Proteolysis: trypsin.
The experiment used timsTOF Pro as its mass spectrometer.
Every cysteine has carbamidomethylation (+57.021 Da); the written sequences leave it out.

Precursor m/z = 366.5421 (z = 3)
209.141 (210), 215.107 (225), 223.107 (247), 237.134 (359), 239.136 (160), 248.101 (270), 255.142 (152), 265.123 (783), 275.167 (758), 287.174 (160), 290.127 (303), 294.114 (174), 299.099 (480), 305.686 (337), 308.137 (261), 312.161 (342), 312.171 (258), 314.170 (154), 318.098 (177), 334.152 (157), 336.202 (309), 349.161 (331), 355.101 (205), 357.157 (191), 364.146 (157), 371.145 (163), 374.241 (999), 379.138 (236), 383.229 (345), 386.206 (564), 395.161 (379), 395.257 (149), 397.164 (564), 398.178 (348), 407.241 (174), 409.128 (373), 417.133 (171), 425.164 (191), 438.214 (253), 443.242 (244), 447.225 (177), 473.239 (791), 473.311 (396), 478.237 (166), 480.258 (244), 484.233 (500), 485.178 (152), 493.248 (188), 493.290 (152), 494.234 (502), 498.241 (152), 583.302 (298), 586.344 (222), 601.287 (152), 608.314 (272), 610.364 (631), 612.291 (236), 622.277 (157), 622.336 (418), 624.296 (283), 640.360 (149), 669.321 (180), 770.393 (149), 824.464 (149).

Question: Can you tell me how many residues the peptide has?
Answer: It contains 10 residues.

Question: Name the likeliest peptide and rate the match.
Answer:
1. ILTCHVVAGK (prob. 98%)

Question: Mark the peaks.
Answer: 275.167 -> y3, 305.686 -> y6++, 374.241 -> y4, 473.311 -> y5, 610.364 -> y6, 770.393 -> y7

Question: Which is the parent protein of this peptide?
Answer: Fasciclin domain cell surface protein (CCNA_00419, A0A0H3C6U7), residues 99 to 108.

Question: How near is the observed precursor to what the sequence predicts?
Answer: From the calculated m/z, 366.5427, an error of -1.7 ppm follows.

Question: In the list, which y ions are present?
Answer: y3, y4, y5, y6 and y7.

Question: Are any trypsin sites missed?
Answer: No missed sites.